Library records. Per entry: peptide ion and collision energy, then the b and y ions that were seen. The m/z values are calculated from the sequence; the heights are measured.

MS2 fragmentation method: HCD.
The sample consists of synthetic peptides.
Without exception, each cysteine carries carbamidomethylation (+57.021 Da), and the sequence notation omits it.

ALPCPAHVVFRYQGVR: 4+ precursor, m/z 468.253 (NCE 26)
175.119|1.4 (y1+)
185.128|10.4 (b2+)
420.904|3.4 (y10+++)
463.254|4.9 (y7++)
476.933|18.3 (y12+++)
512.788|15.5 (y8++)
530.277|15.1 (y13+++)
562.322|12.0 (y9++)
562.628|47.4 (y14+++)
622.331|0.8 (y5+)
630.852|5.0 (y10++)
666.370|3.3 (y11++)
714.897|100.0 (y12++)
794.912|11.3 (y13++)

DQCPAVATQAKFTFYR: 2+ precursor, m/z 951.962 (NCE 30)
175.119|11.1 (y1+)
244.093|84.9 (b2+)
338.182|5.1 (y2+)
404.123|64.0 (b3+)
485.251|9.8 (y3+)
572.213|15.0 (b5+)
586.298|14.8 (y4+)
616.825|5.5 (y10++)
666.359|11.3 (y11++)
671.282|5.9 (b6+)
701.878|5.2 (y12++)
733.367|30.5 (y5+)
742.319|4.4 (b7+)
750.404|62.5 (y13++)
830.419|26.6 (y14++)
861.462|17.6 (y6+)
932.499|24.7 (y7+)
1060.557|19.6 (y8+)
1161.605|50.4 (y9+)
1232.642|100.0 (y10+)
1331.711|24.3 (y11+)
1402.748|14.1 (y12+)
1499.801|75.4 (y13+)
1659.831|3.7 (y14+)

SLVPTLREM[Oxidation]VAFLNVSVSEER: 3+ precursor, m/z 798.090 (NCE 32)
175.119|26.4 (y1+)
201.123|84.5 (b2+)
300.192|20.5 (b3+)
304.162|9.6 (y2+)
520.236|14.2 (y4+)
619.305|13.9 (y5+)
706.337|61.5 (y6+)
805.405|23.2 (y7+)
813.396|9.6 (y14++)
919.448|39.6 (y8+)
1032.532|17.0 (y9+)
1047.038|100.0 (y18++)
1096.573|11.9 (y19++)
1179.600|12.5 (y10+)
1213.661|5.9 (b11+)

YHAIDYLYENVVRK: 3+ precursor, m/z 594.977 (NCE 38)
147.113|8.0 (y1+)
251.179|1.6 (y4++)
300.642|1.4 (b5++)
301.130|100.0 (b2+)
303.214|13.8 (y2+)
308.200|3.0 (y5++)
372.167|47.9 (b3+)
372.722|2.7 (y6++)
382.174|1.0 (b6++)
402.282|32.8 (y3+)
438.716|0.6 (b7++)
454.253|10.1 (y7++)
485.251|11.6 (b4+)
501.351|22.8 (y4+)
510.795|2.0 (y8++)
592.327|2.4 (y9++)
600.278|62.6 (b5+)
615.394|74.8 (y5+)
649.841|1.9 (y10++)
691.325|0.4 (b11++)
706.383|0.6 (y11++)
741.901|1.0 (y12++)
744.436|74.1 (y6+)
763.341|59.9 (b6+)
810.431|0.6 (y13++)
876.425|25.5 (b7+)
907.500|64.6 (y7+)
1020.584|12.3 (y8+)
1039.488|2.6 (b8+)
1168.531|1.0 (b9+)
1183.647|4.1 (y9+)
1298.674|7.6 (y10+)
1411.758|0.7 (y11+)
1482.795|0.4 (y12+)

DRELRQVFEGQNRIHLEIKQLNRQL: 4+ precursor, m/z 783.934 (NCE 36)
132.102|6.5 (y1+)
260.160|4.6 (y2+)
272.135|19.4 (b2+)
335.685|73.9 (b5++)
399.714|24.1 (b6++)
401.178|28.1 (b3+)
416.262|12.1 (y3+)
449.249|8.4 (b7++)
450.275|25.8 (y7++)
506.817|10.2 (y8++)
514.262|16.4 (b4+)
522.783|8.6 (b8++)
530.305|38.7 (y4+)
543.613|36.9 (b13+++)
571.338|3.7 (y9++)
581.308|11.8 (b14+++)
587.304|34.0 (b9++)
615.815|7.1 (b10++)
626.994|18.0 (b15+++)
627.880|8.9 (y10++)
643.389|48.0 (y5+)
664.689|12.9 (b16+++)
670.363|19.0 (b5+)
679.844|12.2 (b11++)
707.703|59.3 (b17+++)
745.398|35.4 (b18+++)
771.447|100.0 (y6+)
788.096|28.4 (b19+++)
830.782|19.2 (b20+++)
868.477|20.7 (b21+++)
899.542|52.5 (y7+)
906.491|24.3 (b22+++)
911.519|24.4 (y22+++)
954.533|16.6 (y23+++)
980.564|28.2 (y16++)
1012.626|28.2 (y8+)
1045.085|12.8 (y17++)
1118.619|14.1 (y18++)
1141.669|19.2 (y9+)
1168.153|7.3 (y19++)
1232.183|8.0 (y20++)
1254.753|9.9 (y10+)

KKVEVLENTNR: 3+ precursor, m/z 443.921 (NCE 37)
129.102|22.5 (b2++)
175.119|32.5 (y1+)
243.158|1.2 (b4++)
257.197|12.5 (b2+)
289.162|16.9 (y2+)
292.692|2.4 (b5++)
356.266|11.2 (b3+)
390.210|36.7 (y3+)
485.308|17.3 (b4+)
504.252|100.0 (y4+)
584.377|32.3 (b5+)
633.295|95.4 (y5+)
697.461|5.6 (b6+)
746.379|19.6 (y6+)
826.503|1.4 (b7+)
845.448|2.6 (y7+)
974.490|1.0 (y8+)

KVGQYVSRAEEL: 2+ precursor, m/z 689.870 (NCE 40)
132.102|7.2 (y1+)
228.171|15.8 (b2+)
261.145|1.6 (y2+)
285.192|5.4 (b3+)
413.251|1.3 (b4+)
459.761|2.1 (b8++)
461.224|1.9 (y4+)
495.280|0.7 (b9++)
559.801|2.9 (b10++)
576.314|1.7 (b5+)
617.325|7.7 (y5+)
624.323|1.6 (b11++)
675.382|2.3 (b6+)
704.357|24.9 (y6+)
762.414|2.8 (b7+)
803.426|27.5 (y7+)
966.489|36.3 (y8+)
1094.548|9.7 (y9+)
1118.595|0.9 (b10+)
1151.569|100.0 (y10+)
1250.638|35.5 (y11+)

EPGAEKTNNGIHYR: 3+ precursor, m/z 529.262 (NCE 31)
175.119|20.1 (y1+)
227.103|3.6 (b2+)
238.124|49.0 (y3++)
294.666|4.8 (y4++)
323.177|11.5 (y5++)
338.182|21.3 (y2+)
380.198|7.6 (y6++)
475.241|100.0 (y3+)
487.744|12.5 (y8++)
551.791|28.3 (y9++)
588.325|12.9 (y4+)
612.299|3.7 (b6+)
616.313|28.6 (y10++)
645.347|25.4 (y5+)
651.831|7.3 (y11++)
680.342|47.9 (y12++)
728.868|6.5 (y13++)
759.390|10.6 (y6+)
873.433|12.3 (y7+)
974.480|9.3 (y8+)

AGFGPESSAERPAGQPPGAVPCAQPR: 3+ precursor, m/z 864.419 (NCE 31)
129.066|1.0 (b2+)
175.119|3.6 (y1+)
272.172|3.3 (y2+)
276.134|2.8 (b3+)
333.156|6.0 (b4+)
364.679|11.9 (y6++)
526.769|9.5 (y10++)
559.251|2.1 (b6+)
575.295|100.0 (y11++)
631.298|3.2 (y5+)
639.325|2.8 (y12++)
657.807|2.1 (b14++)
721.837|3.2 (b15++)
728.351|44.8 (y6+)
770.363|3.2 (b16++)
827.419|6.2 (y7+)
829.931|6.5 (y16++)
847.400|2.1 (b18++)
894.452|7.7 (y17++)
898.456|3.6 (y8+)
929.971|13.4 (y18++)
932.453|2.2 (b20++)
955.478|10.1 (y9+)
973.487|23.4 (y19++)
1017.003|30.9 (y20++)
1052.531|28.0 (y10+)
1081.524|7.6 (y21++)
1089.496|3.2 (b11+)
1130.050|29.6 (y22++)
1149.583|19.8 (y11+)
1158.561|18.4 (y23++)
1314.607|3.6 (b14+)
1442.666|20.6 (b15+)

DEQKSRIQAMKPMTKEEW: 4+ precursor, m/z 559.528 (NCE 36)
205.097|100.0 (y1+)
245.077|56.1 (b2+)
372.685|15.0 (b6++)
373.135|10.2 (b3+)
460.713|52.8 (y7++)
471.582|9.4 (b12+++)
493.257|20.0 (b8++)
528.775|34.8 (b9++)
578.960|13.9 (y14+++)
591.277|27.1 (y4+)
594.296|15.9 (b10++)
621.659|14.0 (y15+++)
634.657|18.7 (b16+++)
658.343|26.5 (b11++)
692.325|49.0 (y5+)
823.365|21.5 (y6+)
920.418|51.1 (y7+)
985.506|12.0 (b8+)
1056.543|14.9 (b9+)
1187.584|13.1 (b10+)

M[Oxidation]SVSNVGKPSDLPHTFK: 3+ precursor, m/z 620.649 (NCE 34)
147.113|57.4 (y1+)
235.075|29.1 (b2+)
294.181|11.4 (y2+)
315.174|6.6 (y5++)
334.143|15.1 (b3+)
395.229|23.6 (y3+)
521.272|35.7 (y9++)
532.288|8.0 (y4+)
585.319|6.9 (y10++)
613.830|9.0 (y11++)
629.341|43.1 (y5+)
664.829|6.2 (b13++)
720.386|10.0 (y13++)
742.425|19.1 (y6+)
763.902|25.6 (y14++)
857.452|17.3 (y7+)
944.484|16.2 (y8+)
1041.536|100.0 (y9+)